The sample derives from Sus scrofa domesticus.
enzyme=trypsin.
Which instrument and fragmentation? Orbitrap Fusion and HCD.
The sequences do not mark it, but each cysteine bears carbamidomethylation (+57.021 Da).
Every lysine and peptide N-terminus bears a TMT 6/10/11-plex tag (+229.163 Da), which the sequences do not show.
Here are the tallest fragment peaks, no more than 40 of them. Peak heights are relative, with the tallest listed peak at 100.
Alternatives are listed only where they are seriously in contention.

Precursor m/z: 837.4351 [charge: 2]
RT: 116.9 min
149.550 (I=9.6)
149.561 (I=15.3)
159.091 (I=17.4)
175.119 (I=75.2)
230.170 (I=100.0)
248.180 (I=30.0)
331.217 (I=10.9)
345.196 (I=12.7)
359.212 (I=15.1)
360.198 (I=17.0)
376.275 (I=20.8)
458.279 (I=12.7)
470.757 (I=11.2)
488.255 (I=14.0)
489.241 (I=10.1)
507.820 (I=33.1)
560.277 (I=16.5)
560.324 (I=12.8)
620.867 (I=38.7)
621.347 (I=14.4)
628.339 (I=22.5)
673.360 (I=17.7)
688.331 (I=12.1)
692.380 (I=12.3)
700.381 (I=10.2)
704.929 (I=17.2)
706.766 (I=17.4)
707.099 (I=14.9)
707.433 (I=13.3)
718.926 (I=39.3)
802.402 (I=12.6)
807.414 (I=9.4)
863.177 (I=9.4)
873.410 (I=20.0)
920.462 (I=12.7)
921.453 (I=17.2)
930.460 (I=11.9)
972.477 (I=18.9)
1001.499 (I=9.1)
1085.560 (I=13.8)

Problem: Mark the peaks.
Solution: 159.091 immonium W; 175.119 y1; 230.170 whole tag; 331.217 a1; 359.212 b1; 488.255 b2; 688.331 b4; 873.410 b6; 972.477 b7; 1085.560 b8

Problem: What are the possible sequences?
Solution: EEAEQGVLWIDR
Confidence: almost certain

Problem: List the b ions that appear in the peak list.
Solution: b1, b2, b4, b6, b7 and b8.

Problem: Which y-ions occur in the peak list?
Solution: y1.

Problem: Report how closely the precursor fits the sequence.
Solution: Computed m/z 837.4384, giving -4.0 ppm error.